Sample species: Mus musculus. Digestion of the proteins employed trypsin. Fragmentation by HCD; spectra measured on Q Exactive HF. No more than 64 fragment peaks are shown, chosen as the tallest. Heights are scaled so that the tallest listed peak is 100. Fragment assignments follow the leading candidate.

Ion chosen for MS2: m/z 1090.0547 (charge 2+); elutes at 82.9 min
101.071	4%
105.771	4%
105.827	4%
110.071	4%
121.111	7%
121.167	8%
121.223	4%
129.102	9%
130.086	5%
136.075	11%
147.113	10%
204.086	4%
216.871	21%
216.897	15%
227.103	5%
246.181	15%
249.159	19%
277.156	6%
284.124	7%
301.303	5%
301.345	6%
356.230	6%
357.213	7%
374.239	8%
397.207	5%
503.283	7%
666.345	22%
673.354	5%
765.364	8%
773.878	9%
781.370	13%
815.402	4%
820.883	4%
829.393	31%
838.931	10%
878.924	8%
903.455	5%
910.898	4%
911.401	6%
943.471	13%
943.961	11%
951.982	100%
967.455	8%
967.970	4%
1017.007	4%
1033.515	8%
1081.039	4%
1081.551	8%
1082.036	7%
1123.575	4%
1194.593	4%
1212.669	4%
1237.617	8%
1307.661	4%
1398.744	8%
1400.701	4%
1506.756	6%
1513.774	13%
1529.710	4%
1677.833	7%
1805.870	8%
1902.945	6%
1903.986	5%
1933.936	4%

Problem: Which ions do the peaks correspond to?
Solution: 101.071 = Imm-Q | 129.102 = y1-H2O | 130.086 = y1-NH3 | 136.075 = Imm-Y | 147.113 = y1 | 227.103 = PE internal | 246.181 = y2 | 249.159 = a2 | 277.156 = b2 | 284.124 = PEG internal | 356.230 = y3-H2O | 357.213 = y3-NH3 | 374.239 = y3 | 397.207 = PEGL internal | 503.283 = y4 | 666.345 = y5 | 673.354 = b6 | 781.370 = y6 | 838.931 = b15++ | 903.455 = b16++ | 943.471 = y17-NH3++ | 951.982 = y17++ | 967.455 = y8 | 1017.007 = b18++ | 1033.515 = y18++ | 1081.039 = prec-H2O++ | 1081.551 = prec-NH3++ | 1194.593 = y10 | 1212.669 = b11 | 1307.661 = y11 | 1398.744 = b13 | 1506.756 = y13 | 1513.774 = b14 | 1805.870 = b16 | 1902.945 = y17 | 1933.936 = b17

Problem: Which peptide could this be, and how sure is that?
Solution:
1) LYPEGLAQLARADDYEQVK, very strong, 99%

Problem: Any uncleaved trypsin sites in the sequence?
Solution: Missed cleavages: 1; C-terminal to R11.